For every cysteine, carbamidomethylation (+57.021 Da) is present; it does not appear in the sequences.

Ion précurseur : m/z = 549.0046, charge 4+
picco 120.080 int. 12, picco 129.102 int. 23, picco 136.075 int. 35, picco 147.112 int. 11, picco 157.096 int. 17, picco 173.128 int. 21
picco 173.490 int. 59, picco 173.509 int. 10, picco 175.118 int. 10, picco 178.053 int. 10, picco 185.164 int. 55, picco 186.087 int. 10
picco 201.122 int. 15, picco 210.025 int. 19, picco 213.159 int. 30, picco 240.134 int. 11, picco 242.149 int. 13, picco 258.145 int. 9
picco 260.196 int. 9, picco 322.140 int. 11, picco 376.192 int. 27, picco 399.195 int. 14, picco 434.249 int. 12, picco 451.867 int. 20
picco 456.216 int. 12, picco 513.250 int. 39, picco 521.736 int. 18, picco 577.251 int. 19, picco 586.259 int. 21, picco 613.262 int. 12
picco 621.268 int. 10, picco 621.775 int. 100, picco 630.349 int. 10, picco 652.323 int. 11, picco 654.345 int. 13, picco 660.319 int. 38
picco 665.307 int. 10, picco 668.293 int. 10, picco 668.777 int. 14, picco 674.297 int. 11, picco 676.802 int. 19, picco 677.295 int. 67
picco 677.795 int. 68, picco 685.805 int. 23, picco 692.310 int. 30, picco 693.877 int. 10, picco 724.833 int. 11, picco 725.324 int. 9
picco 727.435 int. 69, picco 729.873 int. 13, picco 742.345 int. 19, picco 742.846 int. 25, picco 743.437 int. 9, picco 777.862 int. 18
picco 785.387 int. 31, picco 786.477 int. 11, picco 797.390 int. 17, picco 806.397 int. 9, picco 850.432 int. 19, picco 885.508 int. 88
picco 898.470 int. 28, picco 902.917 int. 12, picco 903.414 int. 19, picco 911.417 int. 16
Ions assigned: F immonium 120.08 | a2 129.10 | Y immonium 136.08 | b2 157.10 | y1 175.12 | b3-H2O 240.13 | int(LQ) 242.15 | b3 258.15 | int(SYA) 322.14 | y3 376.19 | y6^2 399.20 | y7^2 456.22 | y4 513.25 | y8^2 521.74 | y9-H2O^2 577.25 | y9^2 586.26 | y10-NH3^2 613.26 | b6-H2O 621.27 | y10^2 621.78 | y5 660.32 | y11-H2O^2 676.80 | y11-NH3^2 677.30 | y11-NH3^2 13C 677.80 | y11^2 685.81 | b7-H2O 692.31 | y12^2 742.35 | y12^2 13C 742.85 | y13^2 777.86 | y6 797.39 | y15^2 902.92 | y15^2 13C 903.41 | y7 911.42
Peptide: VGTMSYALQAEMNHFHSNR - 99%
Mass error: +0.1 ppm
Backbone bonds with an ion: 15 of 18
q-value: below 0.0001
Taxon: Mus musculus
Observed mass: 2191.989 Da
Residues whose order the peaks leave open: V1-G2, S5-Y6, S17-N18

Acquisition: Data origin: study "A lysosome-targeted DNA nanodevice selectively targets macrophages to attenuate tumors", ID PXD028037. Sample organism: Mus musculus. The digesting enzyme was trypsin. Which instrument and fragmentation? Orbitrap Fusion Lumos and HCD.